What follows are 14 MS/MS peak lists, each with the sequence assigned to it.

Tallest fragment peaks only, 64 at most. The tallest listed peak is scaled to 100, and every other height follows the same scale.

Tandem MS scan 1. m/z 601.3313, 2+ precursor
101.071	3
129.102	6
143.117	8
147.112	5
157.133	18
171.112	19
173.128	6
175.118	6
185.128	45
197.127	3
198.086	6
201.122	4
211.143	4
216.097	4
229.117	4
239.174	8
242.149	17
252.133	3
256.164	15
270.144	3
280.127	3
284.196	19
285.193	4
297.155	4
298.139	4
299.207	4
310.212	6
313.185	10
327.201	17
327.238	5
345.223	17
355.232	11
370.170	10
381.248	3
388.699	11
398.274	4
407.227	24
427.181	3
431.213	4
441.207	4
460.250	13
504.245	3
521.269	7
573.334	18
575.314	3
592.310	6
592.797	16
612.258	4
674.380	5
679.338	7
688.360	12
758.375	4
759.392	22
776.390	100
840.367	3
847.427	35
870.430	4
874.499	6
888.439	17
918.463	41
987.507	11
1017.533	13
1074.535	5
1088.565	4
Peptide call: LAVAAPSANPYK
How sure: 99%
Other contenders: none in contention
Mods: none
Explained intensity: 60%
Neutral mass: 1200.648 Da
Annotated peaks: [(129.10, "y(1)-H2O+"), (143.12, "int AV-CO"), (147.11, "y(1)+"), (157.13, "a(2)+"), (171.11, "int AV"), (185.13, "b(2)+"), (242.15, "int AVA"), (284.20, "b(3)+"), (313.19, "int AVAA"), (327.24, "a(4)+"), (355.23, "b(4)+"), (370.17, "int PSAN"), (388.70, "y(7)++"), (407.23, "y(3)+"), (504.25, "y(4)-NH3+"), (521.27, "y(4)+"), (592.31, "y(5)+"), (679.34, "y(6)+"), (758.38, "y(7)-H2O+"), (776.39, "y(7)+"), (847.43, "y(8)+"), (918.46, "y(9)+"), (1017.53, "y(10)+"), (1088.57, "y(11)+")]

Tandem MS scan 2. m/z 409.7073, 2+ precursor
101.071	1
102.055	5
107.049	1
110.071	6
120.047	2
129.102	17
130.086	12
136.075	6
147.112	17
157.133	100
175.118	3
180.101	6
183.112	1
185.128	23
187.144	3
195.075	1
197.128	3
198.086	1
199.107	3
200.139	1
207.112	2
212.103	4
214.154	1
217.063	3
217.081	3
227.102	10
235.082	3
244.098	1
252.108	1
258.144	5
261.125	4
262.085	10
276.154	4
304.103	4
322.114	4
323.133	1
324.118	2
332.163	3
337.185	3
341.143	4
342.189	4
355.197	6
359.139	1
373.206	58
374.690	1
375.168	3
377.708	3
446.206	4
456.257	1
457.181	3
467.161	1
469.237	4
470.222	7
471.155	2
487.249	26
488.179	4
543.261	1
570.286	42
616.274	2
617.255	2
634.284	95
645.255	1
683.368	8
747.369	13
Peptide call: ALM(ox)NPEK
How sure: 99%
Other contenders: none in contention
Mods: oxidation on M3
Explained intensity: 87%
Neutral mass: 817.400 Da
Annotated peaks: [(102.06, "Imm-E"), (129.10, "y(1)-H2O+"), (130.09, "y(1)-NH3+"), (147.11, "y(1)+"), (157.13, "a(2)+"), (185.13, "b(2)+"), (199.11, "int PE-CO"), (212.10, "int NP"), (227.10, "int PE"), (258.14, "y(2)-H2O+"), (261.13, "int LM(ox)"), (262.09, "int M(ox)N"), (276.15, "y(2)+"), (323.13, "int NPE-H2O"), (332.16, "b(3)+"), (341.14, "int NPE"), (355.20, "y(3)-H2O+"), (359.14, "int M(ox)NP"), (373.21, "y(3)+"), (375.17, "int LM(ox)N"), (377.71, "p-CH4SO++"), (446.21, "b(4)+"), (469.24, "y(4)-H2O+"), (470.22, "y(4)-NH3+"), (487.25, "y(4)+"), (488.18, "int M(ox)NPE"), (543.26, "b(5)+"), (570.29, "y(5)-CH4SO+"), (616.27, "y(5)-H2O+"), (617.26, "y(5)-NH3+"), (634.28, "y(5)+"), (683.37, "y(6)-CH4SO+"), (747.37, "y(6)+")]

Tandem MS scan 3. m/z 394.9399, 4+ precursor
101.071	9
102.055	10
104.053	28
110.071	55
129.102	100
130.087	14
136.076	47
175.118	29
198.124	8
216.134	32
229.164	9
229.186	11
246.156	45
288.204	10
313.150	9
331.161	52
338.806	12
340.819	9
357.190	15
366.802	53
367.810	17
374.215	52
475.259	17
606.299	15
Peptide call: SKDPGDNKEMTQAR
How sure: 98%
Other contenders: none in contention
Mods: none
Explained intensity: 49%
Neutral mass: 1575.730 Da
Annotated peaks: [(101.07, "Imm-Q"), (102.06, "Imm-E"), (104.05, "Imm-M"), (175.12, "y(1)+"), (198.12, "b(2)-H2O+"), (216.13, "b(2)+"), (246.16, "y(2)+"), (313.15, "b(3)-H2O+"), (331.16, "b(3)+"), (357.19, "y(3)-NH3+"), (374.22, "y(3)+"), (475.26, "y(4)+"), (606.30, "y(5)+")]

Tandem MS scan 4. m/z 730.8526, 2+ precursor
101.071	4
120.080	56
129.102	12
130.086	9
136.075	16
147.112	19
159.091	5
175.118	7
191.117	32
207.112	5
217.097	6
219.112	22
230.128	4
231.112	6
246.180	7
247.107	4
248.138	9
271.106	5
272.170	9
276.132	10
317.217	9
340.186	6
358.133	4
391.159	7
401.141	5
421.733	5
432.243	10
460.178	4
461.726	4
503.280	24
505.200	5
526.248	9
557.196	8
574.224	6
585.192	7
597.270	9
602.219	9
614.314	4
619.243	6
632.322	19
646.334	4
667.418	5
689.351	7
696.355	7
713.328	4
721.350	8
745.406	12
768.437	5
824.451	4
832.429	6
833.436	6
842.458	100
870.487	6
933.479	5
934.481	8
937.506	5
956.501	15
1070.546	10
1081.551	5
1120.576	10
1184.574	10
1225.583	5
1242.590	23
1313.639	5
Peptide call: FAGDNNPLEADAVK
How sure: 99%
Other contenders: none in contention
Mods: none
Explained intensity: 69%
Neutral mass: 1459.691 Da
Annotated peaks: [(120.08, "Imm-F"), (129.10, "y(1)-H2O+"), (130.09, "y(1)-NH3+"), (147.11, "y(1)+"), (191.12, "a(2)+"), (219.11, "b(2)+"), (246.18, "y(2)+"), (248.14, "a(3)+"), (276.13, "b(3)+"), (317.22, "y(3)+"), (340.19, "int PLE"), (358.13, "int AGDN"), (391.16, "b(4)+"), (401.14, "int GDNN"), (421.73, "y(8)++"), (432.24, "y(4)+"), (503.28, "y(5)+"), (505.20, "b(5)+"), (526.25, "int PLEAD"), (602.22, "b(6)-NH3+"), (614.31, "y(6)-H2O+"), (619.24, "b(6)+"), (632.32, "y(6)+"), (745.41, "y(7)+"), (824.45, "y(8)-H2O+"), (842.46, "y(8)+"), (956.50, "y(9)+"), (1070.55, "y(10)+"), (1242.59, "y(12)+"), (1313.64, "y(13)+")]

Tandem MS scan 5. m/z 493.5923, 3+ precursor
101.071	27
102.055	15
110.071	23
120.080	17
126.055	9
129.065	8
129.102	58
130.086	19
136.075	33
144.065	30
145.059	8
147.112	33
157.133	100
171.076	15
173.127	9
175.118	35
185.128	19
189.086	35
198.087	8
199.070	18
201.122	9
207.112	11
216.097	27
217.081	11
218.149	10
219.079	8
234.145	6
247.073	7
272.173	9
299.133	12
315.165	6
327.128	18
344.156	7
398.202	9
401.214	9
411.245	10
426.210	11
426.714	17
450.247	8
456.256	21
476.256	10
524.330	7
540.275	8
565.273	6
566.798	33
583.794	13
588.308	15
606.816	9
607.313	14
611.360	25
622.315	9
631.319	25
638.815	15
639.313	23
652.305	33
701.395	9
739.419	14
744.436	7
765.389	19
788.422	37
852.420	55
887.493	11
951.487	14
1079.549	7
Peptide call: AIQSGAVSLSDM(ox)KR
How sure: 99%
Other contenders: none in contention
Mods: oxidation on M12
Explained intensity: 45%
Neutral mass: 1477.755 Da
Annotated peaks: [(101.07, "Imm-Q"), (157.13, "a(2)+"), (175.12, "y(1)+"), (185.13, "b(2)+"), (198.09, "int SGA-H2O"), (216.10, "int SGA"), (315.17, "int SGAV"), (344.16, "int QSGA"), (426.71, "y(7)++"), (450.25, "y(3)+"), (540.28, "y(10)++"), (565.27, "y(4)+"), (583.79, "y(11)++"), (588.31, "y(5)-CH4SO+"), (638.82, "y(12)-H2O++"), (639.31, "y(12)-NH3++"), (652.31, "y(5)+"), (701.40, "y(6)-CH4SO+"), (765.39, "y(6)+"), (788.42, "y(7)-CH4SO+"), (852.42, "y(7)+"), (887.49, "y(8)-CH4SO+"), (951.49, "y(8)+"), (1079.55, "y(10)+")]

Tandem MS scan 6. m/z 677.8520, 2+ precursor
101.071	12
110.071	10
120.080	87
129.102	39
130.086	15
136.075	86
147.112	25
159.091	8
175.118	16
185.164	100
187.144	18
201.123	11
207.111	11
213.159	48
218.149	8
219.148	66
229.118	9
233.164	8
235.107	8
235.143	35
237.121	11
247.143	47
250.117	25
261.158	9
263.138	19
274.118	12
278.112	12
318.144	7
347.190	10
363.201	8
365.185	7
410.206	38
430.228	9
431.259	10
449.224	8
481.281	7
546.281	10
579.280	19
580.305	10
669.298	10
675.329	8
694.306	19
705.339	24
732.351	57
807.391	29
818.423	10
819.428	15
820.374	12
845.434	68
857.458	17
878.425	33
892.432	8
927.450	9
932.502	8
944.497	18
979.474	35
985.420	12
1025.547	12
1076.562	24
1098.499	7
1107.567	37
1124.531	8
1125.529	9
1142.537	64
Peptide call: IVYTALDTMAEK
How sure: 98%
Other contenders: none in contention
Mods: none
Explained intensity: 37%
Neutral mass: 1353.689 Da
Annotated peaks: [(129.10, "y(1)-H2O+"), (130.09, "y(1)-NH3+"), (136.08, "Imm-Y"), (147.11, "y(1)+"), (185.16, "a(2)+"), (213.16, "b(2)+"), (347.19, "y(3)+"), (579.28, "y(5)+"), (694.31, "y(6)+"), (807.39, "y(7)+"), (878.43, "y(8)+"), (979.47, "y(9)+"), (1124.53, "y(10)-H2O+"), (1125.53, "y(10)-H2O+ 13C"), (1142.54, "y(10)+")]

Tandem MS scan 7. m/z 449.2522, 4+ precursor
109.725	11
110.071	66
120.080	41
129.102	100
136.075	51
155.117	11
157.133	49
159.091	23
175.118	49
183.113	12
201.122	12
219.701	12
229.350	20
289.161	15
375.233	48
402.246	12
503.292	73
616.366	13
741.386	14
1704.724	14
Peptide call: KALEDAGHDKLIQTVR
How sure: 90%
Other contenders: none in contention
Mods: none
Explained intensity: 42%
Neutral mass: 1792.980 Da
Annotated peaks: [(110.07, "Imm-H"), (175.12, "y(1)+"), (183.11, "b(2)-NH3+"), (201.12, "int TV"), (375.23, "y(3)+"), (503.29, "y(4)+"), (741.39, "y(13)++")]

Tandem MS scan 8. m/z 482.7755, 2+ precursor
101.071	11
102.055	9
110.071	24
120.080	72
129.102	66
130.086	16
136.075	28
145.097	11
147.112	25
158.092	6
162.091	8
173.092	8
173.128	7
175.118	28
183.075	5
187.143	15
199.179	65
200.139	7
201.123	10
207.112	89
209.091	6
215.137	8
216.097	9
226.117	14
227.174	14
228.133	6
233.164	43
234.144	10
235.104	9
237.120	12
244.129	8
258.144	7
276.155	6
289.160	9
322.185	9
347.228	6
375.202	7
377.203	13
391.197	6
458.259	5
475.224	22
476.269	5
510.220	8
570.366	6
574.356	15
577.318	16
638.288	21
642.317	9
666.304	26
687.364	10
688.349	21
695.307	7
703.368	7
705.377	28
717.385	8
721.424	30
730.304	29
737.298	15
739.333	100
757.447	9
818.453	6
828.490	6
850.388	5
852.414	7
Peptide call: DKFVQLSK
How sure: 99%
Other contenders: none in contention
Mods: none
Explained intensity: 26%
Neutral mass: 963.536 Da
Annotated peaks: [(101.07, "Imm-Q"), (120.08, "Imm-F"), (129.10, "y(1)-H2O+"), (130.09, "y(1)-NH3+"), (147.11, "y(1)+"), (226.12, "b(2)-H2O+"), (234.14, "y(2)+"), (237.12, "b(4)-NH3++"), (244.13, "b(2)+"), (347.23, "y(3)+"), (391.20, "b(3)+"), (458.26, "y(4)-NH3+"), (574.36, "y(5)+"), (721.42, "y(6)+")]

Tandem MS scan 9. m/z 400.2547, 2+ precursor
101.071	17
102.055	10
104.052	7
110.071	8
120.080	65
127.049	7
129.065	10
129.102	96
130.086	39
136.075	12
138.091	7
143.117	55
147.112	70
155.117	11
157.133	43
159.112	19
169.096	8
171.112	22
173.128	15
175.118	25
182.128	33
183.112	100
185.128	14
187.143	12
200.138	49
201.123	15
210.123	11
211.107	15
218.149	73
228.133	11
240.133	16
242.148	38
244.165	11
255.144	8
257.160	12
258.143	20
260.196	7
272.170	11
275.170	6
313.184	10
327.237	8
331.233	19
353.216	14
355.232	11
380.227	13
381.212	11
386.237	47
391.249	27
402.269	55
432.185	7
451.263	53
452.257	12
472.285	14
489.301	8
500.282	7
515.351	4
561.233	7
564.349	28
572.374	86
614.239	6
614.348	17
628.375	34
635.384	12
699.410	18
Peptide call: QVGLAIAK
How sure: 99%
Other contenders: none in contention
Mods: none
Explained intensity: 59%
Neutral mass: 798.495 Da
Annotated peaks: [(101.07, "a(1)+"), (129.10, "y(1)-H2O+"), (130.09, "y(1)-NH3+"), (143.12, "int GL-CO"), (147.11, "y(1)+"), (157.13, "int LA-CO"), (171.11, "int GL"), (185.13, "int LA"), (200.14, "a(2)+"), (201.12, "y(2)-NH3+"), (210.12, "b(2)-H2O+"), (211.11, "b(2)-NH3+"), (218.15, "y(2)+"), (228.13, "b(2)+"), (242.15, "int GLA"), (257.16, "a(3)+"), (331.23, "y(3)+"), (355.23, "int GLAI"), (380.23, "b(4)-H2O+"), (381.21, "b(4)-NH3+"), (391.25, "p-H2O++"), (402.27, "y(4)+"), (451.26, "b(5)-H2O+"), (515.35, "y(5)+"), (564.35, "b(6)-H2O+"), (572.37, "y(6)+"), (635.38, "b(7)-H2O+")]

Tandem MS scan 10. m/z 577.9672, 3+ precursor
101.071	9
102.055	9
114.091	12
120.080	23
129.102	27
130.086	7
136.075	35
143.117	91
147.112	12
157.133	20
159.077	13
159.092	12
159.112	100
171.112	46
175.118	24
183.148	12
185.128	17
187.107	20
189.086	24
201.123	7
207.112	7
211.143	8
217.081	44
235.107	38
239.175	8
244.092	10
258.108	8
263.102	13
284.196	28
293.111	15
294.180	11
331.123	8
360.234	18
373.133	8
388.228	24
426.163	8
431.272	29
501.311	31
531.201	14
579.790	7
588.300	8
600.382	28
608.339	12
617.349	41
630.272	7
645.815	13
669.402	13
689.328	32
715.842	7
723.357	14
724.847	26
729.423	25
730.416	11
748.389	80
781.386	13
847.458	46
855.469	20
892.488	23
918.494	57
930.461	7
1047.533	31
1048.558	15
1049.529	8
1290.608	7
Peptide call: GLLASDQEAVMWAGKR
How sure: 99%
Other contenders: none in contention
Mods: none
Explained intensity: 51%
Neutral mass: 1730.880 Da
Annotated peaks: [(101.07, "Imm-Q"), (102.06, "Imm-E"), (143.12, "a(2)+"), (157.13, "int LA-CO"), (159.08, "int AS"), (159.09, "Imm-W"), (171.11, "b(2)+"), (175.12, "y(1)+"), (185.13, "int LA"), (244.09, "int DQ"), (258.11, "int QE"), (284.20, "b(3)+"), (331.12, "int SDQ"), (360.23, "y(3)+"), (373.13, "int DQE"), (431.27, "y(4)+"), (579.79, "y(10)-NH3++"), (588.30, "y(10)++"), (617.35, "y(5)+"), (645.82, "y(11)++"), (689.33, "y(12)++"), (715.84, "y(13)-H2O++"), (724.85, "y(13)++"), (748.39, "y(6)+"), (781.39, "y(14)++"), (847.46, "y(7)+"), (918.49, "y(8)+"), (1047.53, "y(9)+"), (1290.61, "y(11)+")]

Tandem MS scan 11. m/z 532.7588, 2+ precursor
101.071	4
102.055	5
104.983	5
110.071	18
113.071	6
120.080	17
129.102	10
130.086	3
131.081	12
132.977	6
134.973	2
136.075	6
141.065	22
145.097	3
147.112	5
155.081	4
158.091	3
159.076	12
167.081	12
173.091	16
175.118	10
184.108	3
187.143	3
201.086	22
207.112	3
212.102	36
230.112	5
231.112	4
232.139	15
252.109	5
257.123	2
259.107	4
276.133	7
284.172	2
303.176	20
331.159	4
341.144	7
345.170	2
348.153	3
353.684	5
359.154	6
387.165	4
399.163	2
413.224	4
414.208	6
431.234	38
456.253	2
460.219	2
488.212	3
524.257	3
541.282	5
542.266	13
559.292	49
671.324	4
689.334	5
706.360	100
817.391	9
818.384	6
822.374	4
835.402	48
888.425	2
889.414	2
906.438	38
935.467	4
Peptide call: GTAEFQQAGR
How sure: 99%
Other contenders: none in contention
Mods: none
Explained intensity: 81%
Neutral mass: 1063.503 Da
Annotated peaks: [(101.07, "Imm-Q"), (102.06, "Imm-E"), (120.08, "Imm-F"), (131.08, "a(2)+"), (141.07, "b(2)-H2O+"), (145.10, "int TA-CO"), (155.08, "int TA-H2O"), (158.09, "y(1)-NH3+"), (159.08, "b(2)+"), (173.09, "int TA"), (175.12, "y(1)+"), (201.09, "int AE"), (212.10, "b(3)-H2O+"), (230.11, "b(3)+"), (232.14, "y(2)+"), (257.12, "int QQ"), (276.13, "int FQ"), (303.18, "y(3)+"), (331.16, "a(4)+"), (341.14, "b(4)-H2O+"), (345.17, "y(6)-NH3++"), (348.15, "int AEF"), (353.68, "y(6)++"), (359.15, "b(4)+"), (413.22, "y(4)-H2O+"), (414.21, "y(4)-NH3+"), (431.23, "y(4)+"), (488.21, "b(5)-H2O+"), (542.27, "y(5)-NH3+"), (559.29, "y(5)+"), (689.33, "y(6)-NH3+"), (706.36, "y(6)+"), (817.39, "y(7)-H2O+"), (835.40, "y(7)+"), (888.43, "y(8)-H2O+"), (889.41, "y(8)-NH3+"), (906.44, "y(8)+")]

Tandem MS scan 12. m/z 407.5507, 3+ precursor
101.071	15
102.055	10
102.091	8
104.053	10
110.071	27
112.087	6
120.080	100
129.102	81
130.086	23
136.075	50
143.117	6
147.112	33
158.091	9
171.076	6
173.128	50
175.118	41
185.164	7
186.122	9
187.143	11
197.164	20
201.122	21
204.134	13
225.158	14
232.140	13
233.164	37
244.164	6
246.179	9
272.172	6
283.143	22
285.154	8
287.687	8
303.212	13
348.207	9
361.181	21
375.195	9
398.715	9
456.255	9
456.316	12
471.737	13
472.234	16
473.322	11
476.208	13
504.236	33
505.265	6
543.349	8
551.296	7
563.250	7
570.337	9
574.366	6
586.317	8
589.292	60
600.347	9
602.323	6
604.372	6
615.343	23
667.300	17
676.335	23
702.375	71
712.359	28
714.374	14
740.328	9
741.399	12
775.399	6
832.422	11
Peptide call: FIQGVSNRDGK
How sure: 99%
Other contenders: none in contention
Mods: none
Explained intensity: 33%
Neutral mass: 1219.630 Da
Annotated peaks: [(101.07, "Imm-Q"), (112.09, "Imm-R-NH3"), (120.08, "Imm-F"), (129.10, "y(1)-H2O+"), (130.09, "y(1)-NH3+"), (147.11, "y(1)+"), (186.12, "y(2)-H2O+"), (204.13, "y(2)+"), (233.16, "a(2)+"), (285.15, "int QGV"), (471.74, "y(9)-H2O++"), (472.23, "y(9)-NH3++"), (676.34, "y(6)+"), (775.40, "y(7)+"), (832.42, "y(8)+")]

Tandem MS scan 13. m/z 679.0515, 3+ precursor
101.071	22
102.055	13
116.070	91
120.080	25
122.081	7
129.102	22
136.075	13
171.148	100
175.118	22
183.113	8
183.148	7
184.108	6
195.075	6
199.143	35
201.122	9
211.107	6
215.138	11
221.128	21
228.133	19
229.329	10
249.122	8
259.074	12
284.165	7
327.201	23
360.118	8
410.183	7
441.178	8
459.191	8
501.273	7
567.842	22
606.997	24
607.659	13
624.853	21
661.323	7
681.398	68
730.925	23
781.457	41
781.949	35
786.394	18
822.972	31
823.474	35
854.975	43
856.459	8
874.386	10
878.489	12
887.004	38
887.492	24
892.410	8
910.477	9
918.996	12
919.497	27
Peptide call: VVQM(ox)TVIDVLATGFTLRR
How sure: 90%
Other contenders: none in contention
Mods: oxidation on M4
Explained intensity: 51%
Neutral mass: 2034.133 Da
Annotated peaks: [(101.07, "Imm-Q"), (120.08, "Imm-F"), (171.15, "a(2)+"), (175.12, "y(1)+"), (199.14, "b(2)+"), (327.20, "b(3)+"), (624.85, "y(11)++"), (681.40, "y(12)++"), (730.93, "y(13)++"), (781.46, "y(14)++"), (822.97, "y(15)-CH4SO++"), (823.47, "y(15)-CH4SO++ 13C"), (854.98, "y(15)++"), (887.00, "y(16)-CH4SO++"), (910.48, "y(16)-NH3++"), (919.00, "y(16)++")]

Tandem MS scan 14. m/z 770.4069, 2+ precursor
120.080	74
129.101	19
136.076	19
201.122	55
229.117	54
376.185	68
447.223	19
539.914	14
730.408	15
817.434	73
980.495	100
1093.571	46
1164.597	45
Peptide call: DIFALYSAELIER
How sure: 99%
Other contenders: none in contention
Mods: none
Explained intensity: 95%
Neutral mass: 1538.799 Da
Annotated peaks: [(120.08, "Imm-F"), (136.08, "Imm-Y"), (201.12, "a(2)+"), (229.12, "b(2)+"), (376.19, "b(3)+"), (447.22, "b(4)+"), (730.41, "y(6)+"), (817.43, "y(7)+"), (980.50, "y(8)+"), (1093.57, "y(9)+"), (1164.60, "y(10)+")]

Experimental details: The sample derives from Vibrio cholerae O1 biovar El Tor str. N16961. Anti-FLAG co-immunoprecipitation from mid-log LB cultures; SP3 cleanup, reduction, alkylation, trypsin digestion; nanoLC on Acclaim PepMap C18 (50 cm) coupled to Q Exactive Plus; Proteome Discoverer SequestHT search. The protease used was trypsin. Instrument used: Q Exactive Plus. Fragmentation used: HCD.